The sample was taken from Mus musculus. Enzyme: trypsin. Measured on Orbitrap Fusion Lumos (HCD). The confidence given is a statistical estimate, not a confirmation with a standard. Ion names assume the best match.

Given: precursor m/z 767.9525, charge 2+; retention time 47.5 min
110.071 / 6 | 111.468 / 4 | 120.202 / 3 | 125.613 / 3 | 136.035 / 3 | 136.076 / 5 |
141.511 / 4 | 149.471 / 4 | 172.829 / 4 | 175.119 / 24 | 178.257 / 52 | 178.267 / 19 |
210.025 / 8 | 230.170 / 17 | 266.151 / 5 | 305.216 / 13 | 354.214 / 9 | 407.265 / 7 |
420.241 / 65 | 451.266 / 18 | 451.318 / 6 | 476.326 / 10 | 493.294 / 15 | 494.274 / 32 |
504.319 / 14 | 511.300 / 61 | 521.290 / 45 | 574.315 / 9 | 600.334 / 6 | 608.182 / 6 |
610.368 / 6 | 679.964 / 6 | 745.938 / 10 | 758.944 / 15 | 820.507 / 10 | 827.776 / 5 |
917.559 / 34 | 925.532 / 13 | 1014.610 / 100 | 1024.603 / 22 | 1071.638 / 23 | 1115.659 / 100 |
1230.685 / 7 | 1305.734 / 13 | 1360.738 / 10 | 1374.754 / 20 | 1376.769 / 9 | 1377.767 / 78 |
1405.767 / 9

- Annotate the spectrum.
  1014.610 y_10+, 1115.659 y_11+, 420.241 b_1+, 511.300 y_5+, 521.290 b_2+, 917.559 y_9+, 494.274 y_5-NH3+, 175.119 y_1+, 1024.603 b_7+, 493.294 a_2+, 758.944 precursor-H2O++, 504.319 internal PPPLV, 925.532 b_6+, 305.216 whole tag, 820.507 y_8+, 407.265 internal PPLV, 600.334 b_3-H2O+, 610.368 y_6+, 266.151 internal PPA

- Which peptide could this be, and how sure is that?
  (tmtpro)-DTPPPLVPPAAR - 99%

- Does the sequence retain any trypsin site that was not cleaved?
  No.